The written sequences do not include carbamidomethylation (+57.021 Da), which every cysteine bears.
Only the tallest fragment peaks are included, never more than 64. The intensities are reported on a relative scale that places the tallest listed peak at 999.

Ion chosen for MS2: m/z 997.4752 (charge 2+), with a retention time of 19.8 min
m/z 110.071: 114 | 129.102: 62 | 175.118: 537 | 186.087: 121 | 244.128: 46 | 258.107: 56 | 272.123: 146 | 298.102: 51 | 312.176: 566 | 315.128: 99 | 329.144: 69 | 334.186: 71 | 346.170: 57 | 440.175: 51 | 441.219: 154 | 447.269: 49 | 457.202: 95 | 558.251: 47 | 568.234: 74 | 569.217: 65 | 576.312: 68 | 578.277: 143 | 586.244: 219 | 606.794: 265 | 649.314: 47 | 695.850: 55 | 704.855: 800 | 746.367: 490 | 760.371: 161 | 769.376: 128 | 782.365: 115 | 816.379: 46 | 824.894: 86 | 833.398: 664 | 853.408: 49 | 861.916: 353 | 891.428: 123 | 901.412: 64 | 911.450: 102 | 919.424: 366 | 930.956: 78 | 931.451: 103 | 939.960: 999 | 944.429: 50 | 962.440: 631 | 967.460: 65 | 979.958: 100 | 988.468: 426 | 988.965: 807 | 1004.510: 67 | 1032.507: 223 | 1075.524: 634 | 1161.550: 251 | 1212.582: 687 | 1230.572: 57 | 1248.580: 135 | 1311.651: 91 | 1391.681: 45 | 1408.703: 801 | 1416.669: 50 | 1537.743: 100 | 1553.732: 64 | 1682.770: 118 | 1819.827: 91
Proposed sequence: DGVGQEPVHLESPAHEHR
P(correct): 0.99
Modified residues: none
Chemical formula: C84H128N28O29
Theoretical neutral mass: 1992.9402 Da
Precursor error: -2.2 ppm
Bond coverage: 17 of 17
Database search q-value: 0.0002
Measured neutral mass: 1992.936 Da
Residues the ladder does not order: none
Fragment ions:
939.960	y17(2+)
988.965	precursor-NH3(2+)
1408.703	y12
704.855	y12(2+)
1212.582	y10
833.398	y7
1075.524	y9
962.440	y8
312.176	y2
175.118	y1
746.367	y6
988.468	precursor-H2O(2+)
919.424	b9
861.916	y15(2+)
606.794	y10(2+)
1161.550	b11
1032.507	b10
586.244	b6
760.371	y13-H2O(2+)
441.219	y3
272.123	b3
578.277	y4
1248.580	b12
769.376	y13(2+)
891.428	a9
186.087	int(GQ)
1682.770	b16
782.365	b8
110.071	imm(H)
931.451	y17-NH3(2+)
911.450	y16(2+)
1537.743	y13
315.128	int(GQE)
457.202	b5
1819.827	b17
1311.651	y11
824.894	y14-NH3(2+)
930.956	y17-H2O(2+)
568.234	b6-H2O
334.186	int(PVH)
329.144	b4
576.312	int(PVHLE)
1004.510	a10
569.217	b6-NH3
901.412	b9-H2O
1553.732	b15
1230.572	b12-H2O
258.107	int(QE)
695.850	y12-H2O(2+)
440.175	b5-NH3
1416.669	b14
944.429	y8-H2O
853.408	y15-NH3(2+)
447.269	int(PVHL)
649.314	y5
558.251	a6
816.379	y7-NH3
244.128	a3
1391.681	y12-NH3

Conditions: The protease here was trypsin. Run on Q Exactive HF-X.